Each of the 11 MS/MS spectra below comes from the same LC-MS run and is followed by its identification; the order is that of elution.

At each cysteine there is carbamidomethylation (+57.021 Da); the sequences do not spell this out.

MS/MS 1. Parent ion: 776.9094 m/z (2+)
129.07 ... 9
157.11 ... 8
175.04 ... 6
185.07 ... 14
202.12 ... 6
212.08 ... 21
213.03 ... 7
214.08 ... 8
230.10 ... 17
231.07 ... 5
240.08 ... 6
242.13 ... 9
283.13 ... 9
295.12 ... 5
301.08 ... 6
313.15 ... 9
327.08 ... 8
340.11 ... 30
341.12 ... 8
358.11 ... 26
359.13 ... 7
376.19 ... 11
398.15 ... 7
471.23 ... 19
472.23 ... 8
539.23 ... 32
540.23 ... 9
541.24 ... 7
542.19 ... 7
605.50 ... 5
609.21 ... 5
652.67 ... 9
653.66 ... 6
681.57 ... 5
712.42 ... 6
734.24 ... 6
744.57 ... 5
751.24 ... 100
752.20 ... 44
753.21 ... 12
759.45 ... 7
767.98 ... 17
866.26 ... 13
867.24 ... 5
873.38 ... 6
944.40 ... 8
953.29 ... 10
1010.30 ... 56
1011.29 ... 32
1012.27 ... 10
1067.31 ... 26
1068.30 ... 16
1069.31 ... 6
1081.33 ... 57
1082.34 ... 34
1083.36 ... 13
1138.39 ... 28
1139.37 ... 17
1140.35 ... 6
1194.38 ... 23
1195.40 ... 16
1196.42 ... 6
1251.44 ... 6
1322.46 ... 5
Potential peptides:
* ETIAGHAADALNNKK	very strong
Bond coverage: 8 of 14
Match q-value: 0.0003
Matched peaks:
* 873.38 = y8
* 944.40 = y9
* 1081.33 = y10
* 1138.39 = y11
* 1322.46 = y13
* 712.42 = y14^2
* 609.21 = b6
* 751.24 = b8
* 376.19 = b8^2
* 866.26 = b9
* 129.07 = y1-H2O
* 652.67 = y13-H2O^2
* 767.98 = parent-H2O^2
* 752.20 = b8 isotope
* 867.24 = b9 isotope
* 1082.34 = y10 isotope
* 1139.37 = y11 isotope

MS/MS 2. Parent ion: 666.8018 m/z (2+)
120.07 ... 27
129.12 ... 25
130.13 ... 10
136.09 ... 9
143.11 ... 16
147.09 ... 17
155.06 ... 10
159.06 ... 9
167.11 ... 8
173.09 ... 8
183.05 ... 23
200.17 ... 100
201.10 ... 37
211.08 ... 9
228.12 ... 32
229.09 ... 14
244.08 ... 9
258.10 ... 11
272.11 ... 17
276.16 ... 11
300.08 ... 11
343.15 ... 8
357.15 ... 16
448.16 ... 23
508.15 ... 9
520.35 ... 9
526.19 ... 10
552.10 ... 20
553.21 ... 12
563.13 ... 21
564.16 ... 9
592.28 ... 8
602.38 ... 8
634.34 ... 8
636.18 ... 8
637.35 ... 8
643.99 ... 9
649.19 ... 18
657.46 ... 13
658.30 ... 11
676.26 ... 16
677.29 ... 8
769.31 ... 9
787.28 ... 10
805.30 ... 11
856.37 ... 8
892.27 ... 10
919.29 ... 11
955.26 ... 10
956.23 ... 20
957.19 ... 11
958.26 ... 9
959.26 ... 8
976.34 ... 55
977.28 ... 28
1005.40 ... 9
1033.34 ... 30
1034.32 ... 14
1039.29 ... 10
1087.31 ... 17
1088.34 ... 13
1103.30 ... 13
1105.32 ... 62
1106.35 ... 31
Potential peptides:
* NLEGNELDGDEK	very strong
Bond coverage: 9 of 11
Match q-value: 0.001
Matched peaks:
* 147.09 = y1
* 276.16 = y2
* 448.16 = y4
* 563.13 = y5
* 676.26 = y6
* 805.30 = y7
* 919.29 = y8
* 976.34 = y9
* 1105.32 = y10
* 228.12 = b2
* 357.15 = b3
* 129.12 = y1-H2O
* 258.10 = y2-H2O
* 787.28 = y7-H2O
* 211.08 = b2-NH3
* 1039.29 = b10-H2O
* 200.17 = a2
* 564.16 = y5 isotope
* 677.29 = y6 isotope
* 977.28 = y9 isotope
* 1106.35 = y10 isotope

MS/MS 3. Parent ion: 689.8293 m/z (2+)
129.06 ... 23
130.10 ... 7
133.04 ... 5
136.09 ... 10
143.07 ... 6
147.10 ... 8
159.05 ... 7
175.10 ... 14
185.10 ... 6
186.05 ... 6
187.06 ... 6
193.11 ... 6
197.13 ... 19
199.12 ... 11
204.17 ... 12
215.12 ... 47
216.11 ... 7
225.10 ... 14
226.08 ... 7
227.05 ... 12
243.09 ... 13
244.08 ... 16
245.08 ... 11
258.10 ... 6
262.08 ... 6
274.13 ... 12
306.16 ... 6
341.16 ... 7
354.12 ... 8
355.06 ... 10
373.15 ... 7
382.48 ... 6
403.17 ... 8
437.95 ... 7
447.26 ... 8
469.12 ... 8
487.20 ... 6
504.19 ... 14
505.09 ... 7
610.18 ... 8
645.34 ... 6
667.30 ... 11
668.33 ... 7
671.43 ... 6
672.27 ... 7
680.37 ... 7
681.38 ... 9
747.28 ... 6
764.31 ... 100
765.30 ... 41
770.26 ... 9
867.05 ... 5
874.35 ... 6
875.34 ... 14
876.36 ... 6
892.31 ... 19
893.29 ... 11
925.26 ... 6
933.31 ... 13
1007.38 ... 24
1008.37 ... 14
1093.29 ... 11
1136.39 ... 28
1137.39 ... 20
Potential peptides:
* EIEDQPYTEVR	very strong
Bond coverage: 9 of 10
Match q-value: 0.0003
Matched peaks:
* 175.10 = y1
* 274.13 = y2
* 403.17 = y3
* 504.19 = y4
* 667.30 = y5
* 764.31 = y6
* 892.31 = y7
* 1007.38 = y8
* 1136.39 = y9
* 243.09 = b2
* 875.34 = b7
* 747.28 = y6-NH3
* 874.35 = y7-H2O
* 225.10 = b2-H2O
* 354.12 = b3-H2O
* 355.06 = b3-NH3
* 469.12 = b4-H2O
* 215.12 = a2
* 136.09 = imm. Y
* 765.30 = y6 isotope
* 876.36 = b7 isotope
* 893.29 = y7 isotope
* 1008.37 = y8 isotope
* 1137.39 = y9 isotope

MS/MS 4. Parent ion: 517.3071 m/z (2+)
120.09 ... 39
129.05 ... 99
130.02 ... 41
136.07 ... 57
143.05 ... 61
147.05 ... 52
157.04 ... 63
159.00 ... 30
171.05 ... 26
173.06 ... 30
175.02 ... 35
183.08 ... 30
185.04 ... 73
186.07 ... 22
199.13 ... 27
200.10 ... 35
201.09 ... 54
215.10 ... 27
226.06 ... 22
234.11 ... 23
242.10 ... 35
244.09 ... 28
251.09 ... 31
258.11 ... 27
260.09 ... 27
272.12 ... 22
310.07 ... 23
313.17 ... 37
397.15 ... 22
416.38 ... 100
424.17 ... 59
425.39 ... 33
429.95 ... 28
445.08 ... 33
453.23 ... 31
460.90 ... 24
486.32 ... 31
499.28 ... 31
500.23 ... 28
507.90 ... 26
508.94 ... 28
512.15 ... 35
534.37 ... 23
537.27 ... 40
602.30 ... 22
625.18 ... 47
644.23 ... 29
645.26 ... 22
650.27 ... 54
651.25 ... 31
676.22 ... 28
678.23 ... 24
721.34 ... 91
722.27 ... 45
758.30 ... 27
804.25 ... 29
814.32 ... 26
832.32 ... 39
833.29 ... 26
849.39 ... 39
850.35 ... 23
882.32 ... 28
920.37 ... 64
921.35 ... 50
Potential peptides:
* IAQALINYK	very strong
Bond coverage: 8 of 8
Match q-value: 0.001
Matched peaks:
* 147.05 = y1
* 310.07 = y2
* 424.17 = y3
* 537.27 = y4
* 650.27 = y5
* 721.34 = y6
* 849.39 = y7
* 920.37 = y8
* 460.90 = y8^2
* 185.04 = b2
* 313.17 = b3
* 129.05 = y1-H2O
* 157.04 = a2
* 136.07 = imm. Y
* 722.27 = y6 isotope
* 850.35 = y7 isotope

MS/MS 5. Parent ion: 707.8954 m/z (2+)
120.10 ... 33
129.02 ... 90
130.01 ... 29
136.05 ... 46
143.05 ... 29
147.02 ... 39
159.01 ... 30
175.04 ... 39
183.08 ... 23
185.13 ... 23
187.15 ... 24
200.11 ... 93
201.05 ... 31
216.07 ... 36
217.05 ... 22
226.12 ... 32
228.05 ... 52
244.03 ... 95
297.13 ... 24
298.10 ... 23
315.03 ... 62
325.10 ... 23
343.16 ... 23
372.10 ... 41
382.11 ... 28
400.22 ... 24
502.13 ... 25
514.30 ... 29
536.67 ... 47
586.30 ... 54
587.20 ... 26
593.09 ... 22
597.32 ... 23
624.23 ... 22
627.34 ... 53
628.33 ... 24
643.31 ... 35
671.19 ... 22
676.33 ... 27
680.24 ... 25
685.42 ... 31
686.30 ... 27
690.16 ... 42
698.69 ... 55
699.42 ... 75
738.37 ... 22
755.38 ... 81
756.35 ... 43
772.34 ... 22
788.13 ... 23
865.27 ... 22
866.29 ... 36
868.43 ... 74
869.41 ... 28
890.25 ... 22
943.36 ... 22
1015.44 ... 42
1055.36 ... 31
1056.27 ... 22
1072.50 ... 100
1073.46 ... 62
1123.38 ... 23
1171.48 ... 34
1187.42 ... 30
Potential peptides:
* ENVGFIQLNRPK	very strong
Bond coverage: 7 of 11
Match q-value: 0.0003
Matched peaks:
* 147.02 = y1
* 514.30 = y4
* 627.34 = y5
* 755.38 = y6
* 868.43 = y7
* 1072.50 = y9
* 536.67 = y9^2
* 643.31 = y11^2
* 343.16 = b3
* 129.02 = y1-H2O
* 738.37 = y6-NH3
* 325.10 = b3-H2O
* 216.07 = a2
* 315.03 = a3
* 372.10 = a4
* 226.12 = y2-H2O or b2-H2O
* 244.03 = y2 or b2
* 382.11 = b4-H2O or y3-H2O
* 400.22 = y3 or b4
* 586.30 = y10^2 or b10^2
* 1015.44 = y8 or b9
* 1171.48 = b10 or y10
* 698.69 = parent-H2O^2
* 120.10 = imm. F
* 628.33 = y5 isotope
* 756.35 = y6 isotope
* 869.41 = y7 isotope
* 1073.46 = y9 isotope

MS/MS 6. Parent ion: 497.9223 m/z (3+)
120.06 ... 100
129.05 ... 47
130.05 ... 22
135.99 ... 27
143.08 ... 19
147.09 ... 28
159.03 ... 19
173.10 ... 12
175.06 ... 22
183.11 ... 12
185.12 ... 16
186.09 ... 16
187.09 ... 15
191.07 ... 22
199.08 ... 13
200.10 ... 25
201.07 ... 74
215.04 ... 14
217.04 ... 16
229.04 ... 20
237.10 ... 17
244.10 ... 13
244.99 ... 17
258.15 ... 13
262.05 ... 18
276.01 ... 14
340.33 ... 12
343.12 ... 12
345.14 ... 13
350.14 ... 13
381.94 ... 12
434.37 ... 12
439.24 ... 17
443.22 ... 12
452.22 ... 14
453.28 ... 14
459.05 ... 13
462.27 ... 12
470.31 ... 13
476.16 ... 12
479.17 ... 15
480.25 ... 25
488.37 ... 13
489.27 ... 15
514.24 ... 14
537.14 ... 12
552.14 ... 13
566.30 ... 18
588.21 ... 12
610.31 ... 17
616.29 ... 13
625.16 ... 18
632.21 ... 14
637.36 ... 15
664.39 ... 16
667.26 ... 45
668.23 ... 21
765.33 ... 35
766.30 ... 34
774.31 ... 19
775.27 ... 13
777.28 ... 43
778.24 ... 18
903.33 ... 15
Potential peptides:
* FNVDIEWDKPTK	very strong
Bond coverage: 8 of 11
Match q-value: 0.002
Matched peaks:
* 147.09 = y1
* 345.14 = y3
* 588.21 = y5
* 774.31 = y6
* 903.33 = y7
* 452.22 = y7^2
* 566.30 = y9^2
* 262.05 = b2
* 476.16 = b4
* 129.05 = y1-H2O
* 244.10 = b2-H2O
* 244.99 = b2-NH3
* 343.12 = b3-H2O
* 120.06 = imm. F
* 159.03 = imm. W

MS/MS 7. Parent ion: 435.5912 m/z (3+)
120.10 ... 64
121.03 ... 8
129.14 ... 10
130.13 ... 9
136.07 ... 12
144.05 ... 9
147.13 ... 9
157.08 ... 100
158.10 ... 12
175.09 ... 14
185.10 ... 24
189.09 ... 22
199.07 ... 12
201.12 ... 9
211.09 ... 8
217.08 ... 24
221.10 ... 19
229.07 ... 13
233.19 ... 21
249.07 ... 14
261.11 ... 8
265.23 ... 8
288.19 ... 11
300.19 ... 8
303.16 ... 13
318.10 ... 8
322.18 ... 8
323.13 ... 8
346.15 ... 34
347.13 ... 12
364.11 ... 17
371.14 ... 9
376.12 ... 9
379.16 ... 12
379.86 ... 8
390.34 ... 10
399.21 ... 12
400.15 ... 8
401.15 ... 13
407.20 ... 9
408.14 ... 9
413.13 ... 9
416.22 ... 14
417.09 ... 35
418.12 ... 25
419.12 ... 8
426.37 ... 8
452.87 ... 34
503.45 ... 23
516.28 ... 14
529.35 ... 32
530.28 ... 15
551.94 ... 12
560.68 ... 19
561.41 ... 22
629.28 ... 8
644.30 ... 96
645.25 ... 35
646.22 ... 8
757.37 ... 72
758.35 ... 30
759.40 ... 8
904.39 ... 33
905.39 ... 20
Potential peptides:
* ALDTFIDLLRK	very strong
Bond coverage: 9 of 10
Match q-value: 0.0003
Matched peaks:
* 147.13 = y1
* 303.16 = y2
* 416.22 = y3
* 529.35 = y4
* 265.23 = y4^2
* 644.30 = y5
* 757.37 = y6
* 379.16 = y6^2
* 904.39 = y7
* 452.87 = y7^2
* 503.45 = y8^2
* 560.68 = y9^2
* 185.10 = b2
* 300.19 = b3
* 401.15 = b4
* 399.21 = y3-NH3
* 157.08 = a2
* 120.10 = imm. F
* 530.28 = y4 isotope
* 645.25 = y5 isotope
* 758.35 = y6 isotope
* 905.39 = y7 isotope

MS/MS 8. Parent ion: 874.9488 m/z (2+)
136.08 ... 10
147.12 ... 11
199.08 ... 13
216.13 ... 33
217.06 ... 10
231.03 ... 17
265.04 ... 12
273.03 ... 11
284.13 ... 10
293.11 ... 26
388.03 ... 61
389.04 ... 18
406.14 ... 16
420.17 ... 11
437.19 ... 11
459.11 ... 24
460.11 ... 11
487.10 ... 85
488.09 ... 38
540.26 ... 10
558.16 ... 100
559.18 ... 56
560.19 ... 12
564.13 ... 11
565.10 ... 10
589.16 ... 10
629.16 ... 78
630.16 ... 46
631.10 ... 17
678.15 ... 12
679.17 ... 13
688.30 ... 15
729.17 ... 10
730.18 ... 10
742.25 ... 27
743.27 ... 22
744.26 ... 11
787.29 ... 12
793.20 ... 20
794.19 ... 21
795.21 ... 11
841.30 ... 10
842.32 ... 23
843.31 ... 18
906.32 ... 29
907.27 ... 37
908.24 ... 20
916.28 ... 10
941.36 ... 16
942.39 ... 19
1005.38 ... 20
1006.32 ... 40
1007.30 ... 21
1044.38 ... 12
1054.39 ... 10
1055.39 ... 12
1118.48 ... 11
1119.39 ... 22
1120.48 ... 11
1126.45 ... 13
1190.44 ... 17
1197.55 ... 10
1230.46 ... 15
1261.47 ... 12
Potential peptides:
* EYIIWQEVVDNNVK	strong
Bond coverage: 8 of 13
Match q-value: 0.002
Matched peaks:
* 147.12 = y1
* 589.16 = y5
* 688.30 = y6
* 787.29 = y7
* 916.28 = y8
* 1230.46 = y10
* 729.17 = y12^2
* 293.11 = b2
* 406.14 = b3
* 388.03 = b3-H2O
* 265.04 = a2
* 1044.38 = y9 or b8-NH3
* 136.08 = imm. Y
* 389.04 = b3-H2O isotope

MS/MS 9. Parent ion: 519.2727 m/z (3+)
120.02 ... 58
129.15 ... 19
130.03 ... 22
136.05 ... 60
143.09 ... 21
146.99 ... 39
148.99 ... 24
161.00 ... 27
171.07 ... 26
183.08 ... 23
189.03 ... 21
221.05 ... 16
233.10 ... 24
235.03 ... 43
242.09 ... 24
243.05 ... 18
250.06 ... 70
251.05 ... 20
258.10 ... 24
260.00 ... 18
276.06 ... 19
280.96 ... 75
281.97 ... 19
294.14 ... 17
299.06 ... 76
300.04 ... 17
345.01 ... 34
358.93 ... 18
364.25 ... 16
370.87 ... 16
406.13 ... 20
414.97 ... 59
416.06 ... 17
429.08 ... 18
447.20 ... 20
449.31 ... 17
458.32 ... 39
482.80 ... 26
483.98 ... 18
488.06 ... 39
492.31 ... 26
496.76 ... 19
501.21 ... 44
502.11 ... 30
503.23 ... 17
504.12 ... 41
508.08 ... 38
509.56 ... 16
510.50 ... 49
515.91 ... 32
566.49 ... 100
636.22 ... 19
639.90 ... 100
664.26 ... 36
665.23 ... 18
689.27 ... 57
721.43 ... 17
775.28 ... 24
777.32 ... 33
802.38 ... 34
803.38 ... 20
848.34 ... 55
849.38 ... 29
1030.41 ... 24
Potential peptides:
* NYFTDLLGKVEEK	very strong
Bond coverage: 10 of 12
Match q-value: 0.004
Matched peaks:
* 146.99 = y1
* 276.06 = y2
* 504.12 = y4
* 689.27 = y6
* 345.01 = y6^2
* 802.38 = y7
* 458.32 = y8^2
* 1030.41 = y9
* 515.91 = y9^2
* 566.49 = y10^2
* 639.90 = y11^2
* 721.43 = y12^2
* 130.03 = y1-NH3
* 258.10 = y2-H2O
* 260.00 = b2-H2O
* 508.08 = b4-H2O
* 250.06 = a2
* 120.02 = imm. F
* 136.05 = imm. Y
* 803.38 = y7 isotope

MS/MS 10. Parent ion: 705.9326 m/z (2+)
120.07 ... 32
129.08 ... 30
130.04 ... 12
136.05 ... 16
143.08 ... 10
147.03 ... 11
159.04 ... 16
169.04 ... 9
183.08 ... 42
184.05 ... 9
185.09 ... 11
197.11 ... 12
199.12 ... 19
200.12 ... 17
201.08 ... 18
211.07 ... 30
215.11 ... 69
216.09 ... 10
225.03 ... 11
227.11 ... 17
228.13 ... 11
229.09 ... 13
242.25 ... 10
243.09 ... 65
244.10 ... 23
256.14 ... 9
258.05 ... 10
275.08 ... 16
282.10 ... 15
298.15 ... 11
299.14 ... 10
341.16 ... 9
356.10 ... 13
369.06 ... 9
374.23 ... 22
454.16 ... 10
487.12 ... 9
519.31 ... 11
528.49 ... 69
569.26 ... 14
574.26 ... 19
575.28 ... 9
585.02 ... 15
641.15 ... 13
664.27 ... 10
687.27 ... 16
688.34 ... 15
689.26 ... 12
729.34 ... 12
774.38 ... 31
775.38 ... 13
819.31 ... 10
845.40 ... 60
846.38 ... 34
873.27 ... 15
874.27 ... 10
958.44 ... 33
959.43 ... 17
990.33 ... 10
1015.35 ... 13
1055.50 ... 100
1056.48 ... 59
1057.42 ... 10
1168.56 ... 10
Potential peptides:
* EILPLASLSIVGAK	very strong
Bond coverage: 11 of 13
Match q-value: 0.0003
Matched peaks:
* 147.03 = y1
* 275.08 = y3
* 374.23 = y4
* 487.12 = y5
* 574.26 = y6
* 687.27 = y7
* 774.38 = y8
* 845.40 = y9
* 958.44 = y10
* 1055.50 = y11
* 528.49 = y11^2
* 1168.56 = y12
* 585.02 = y12^2
* 243.09 = b2
* 356.10 = b3
* 201.08 = y2-NH3
* 258.05 = y3-NH3
* 225.03 = b2-H2O
* 819.31 = b8-H2O
* 215.11 = a2
* 575.28 = y6 isotope
* 775.38 = y8 isotope
* 846.38 = y9 isotope
* 959.43 = y10 isotope
* 1056.48 = y11 isotope

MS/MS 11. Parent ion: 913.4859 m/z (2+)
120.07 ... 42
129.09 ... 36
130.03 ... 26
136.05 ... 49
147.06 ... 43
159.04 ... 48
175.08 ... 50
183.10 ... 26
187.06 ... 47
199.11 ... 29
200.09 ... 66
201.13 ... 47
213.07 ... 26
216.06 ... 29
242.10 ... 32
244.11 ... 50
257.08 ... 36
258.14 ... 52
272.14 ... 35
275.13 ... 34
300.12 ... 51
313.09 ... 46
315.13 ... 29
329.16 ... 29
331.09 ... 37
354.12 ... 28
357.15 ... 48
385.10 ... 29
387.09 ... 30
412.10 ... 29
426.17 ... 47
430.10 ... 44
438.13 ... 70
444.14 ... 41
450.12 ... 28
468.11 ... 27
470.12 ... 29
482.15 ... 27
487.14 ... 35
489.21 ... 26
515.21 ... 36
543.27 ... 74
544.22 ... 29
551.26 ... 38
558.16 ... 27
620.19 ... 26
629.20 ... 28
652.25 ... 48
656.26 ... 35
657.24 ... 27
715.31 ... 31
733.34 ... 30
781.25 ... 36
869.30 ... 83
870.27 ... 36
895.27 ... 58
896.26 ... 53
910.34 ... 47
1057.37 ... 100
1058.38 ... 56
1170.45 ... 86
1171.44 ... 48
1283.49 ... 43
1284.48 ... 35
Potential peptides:
* DAISGVILFEETLYQK	very strong
Bond coverage: 14 of 15
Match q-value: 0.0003
Matched peaks:
* 147.06 = y1
* 275.13 = y2
* 438.13 = y3
* 551.26 = y4
* 652.25 = y5
* 781.25 = y6
* 910.34 = y7
* 1057.37 = y8
* 1170.45 = y9
* 1283.49 = y10
* 187.06 = b2
* 300.12 = b3
* 387.09 = b4
* 444.14 = b5
* 543.27 = b6
* 656.26 = b7
* 129.09 = y1-H2O
* 257.08 = y2-H2O
* 426.17 = b5-H2O
* 159.04 = a2
* 272.14 = a3
* 120.07 = imm. F
* 136.05 = imm. Y
* 544.22 = b6 isotope
* 1058.38 = y8 isotope
* 1171.44 = y9 isotope
* 1284.48 = y10 isotope

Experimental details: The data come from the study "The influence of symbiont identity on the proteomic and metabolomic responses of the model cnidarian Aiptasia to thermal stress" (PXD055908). Biological source: Exaiptasia diaphana. Sample details: material: host tissue fraction (symbionts removed). Enzyme: trypsin. Spectra were acquired by HCD fragmentation; the instrument was Orbitrap Fusion Lumos. The fragment scans are low resolution (about ±0.5 m/z).